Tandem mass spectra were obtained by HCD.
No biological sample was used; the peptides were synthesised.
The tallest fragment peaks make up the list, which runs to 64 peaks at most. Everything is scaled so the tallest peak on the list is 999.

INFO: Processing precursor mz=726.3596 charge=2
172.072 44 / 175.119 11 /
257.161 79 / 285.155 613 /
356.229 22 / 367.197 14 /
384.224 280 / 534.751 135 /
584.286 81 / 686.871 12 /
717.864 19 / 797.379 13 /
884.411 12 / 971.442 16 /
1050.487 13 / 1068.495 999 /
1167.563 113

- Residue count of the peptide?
  Length: 14 residues.

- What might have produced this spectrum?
  NGLVPSSSGTVYDR (near certain, 99%)

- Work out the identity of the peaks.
  y1 at 175.119, y7 at 797.379, y8 at 884.411, y9 at 971.442, y10 at 1068.495, y10^2+ at 534.751, y11 at 1167.563, y11^2+ at 584.286, b2 at 172.072, b3 at 285.155, b4 at 384.224, y10-18 at 1050.487, b4-17 at 367.197, a3 at 257.161, a4 at 356.229

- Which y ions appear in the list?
  y1, y7, y8, y9, y10 and y11.

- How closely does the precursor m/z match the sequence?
  The theoretical m/z is 726.3599, which gives an error of -0.4 ppm.

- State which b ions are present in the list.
  b2, b3 and b4.

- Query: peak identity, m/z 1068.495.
  The ion y10 gives the peak at m/z 1068.495; it corresponds to the last 10 residues (PSSSGTVYDR), charge 1+.